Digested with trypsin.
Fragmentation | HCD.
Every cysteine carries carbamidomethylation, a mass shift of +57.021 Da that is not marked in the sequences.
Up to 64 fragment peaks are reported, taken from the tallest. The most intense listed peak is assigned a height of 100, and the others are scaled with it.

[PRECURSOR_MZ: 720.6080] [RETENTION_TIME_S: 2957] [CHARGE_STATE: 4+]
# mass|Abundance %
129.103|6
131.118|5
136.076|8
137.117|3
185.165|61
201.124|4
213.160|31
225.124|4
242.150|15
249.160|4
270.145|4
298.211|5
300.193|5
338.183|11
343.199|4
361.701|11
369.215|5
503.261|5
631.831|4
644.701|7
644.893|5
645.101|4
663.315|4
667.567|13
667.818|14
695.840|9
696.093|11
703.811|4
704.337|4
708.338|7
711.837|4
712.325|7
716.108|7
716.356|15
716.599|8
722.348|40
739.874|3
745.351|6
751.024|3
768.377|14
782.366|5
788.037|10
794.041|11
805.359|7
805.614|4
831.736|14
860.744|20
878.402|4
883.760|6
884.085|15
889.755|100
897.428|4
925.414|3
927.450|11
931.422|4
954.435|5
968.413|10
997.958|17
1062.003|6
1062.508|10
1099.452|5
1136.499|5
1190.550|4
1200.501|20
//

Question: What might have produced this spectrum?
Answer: VLSSIEQKSNEEGSEEKGPEVREYR
Match probability: 0.99

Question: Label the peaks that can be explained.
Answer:
136.076  imm. Y
185.165  a2
201.124  int. LS
213.160  b2
300.193  b3
338.183  y2
361.701  y5 2+
369.215  b4-H2O
503.261  y8 2+
631.831  y10 2+
667.567  y23 4+
667.818  y23 4+ iso1
695.840  y24 4+
696.093  y24 4+ iso1
708.338  y18 3+
716.108  prec-H2O 4+
716.356  prec-NH3 4+
739.874  y12 2+
751.024  y19 3+
768.377  y13 2+
794.041  y20 3+
831.736  y21 3+
860.744  y22 3+
889.755  y23 3+
897.428  y15 2+
927.450  y24 3+
954.435  y16 2+
997.958  y17 2+
1062.003  y18 2+
1062.508  y18 2+ iso1
1190.550  y20 2+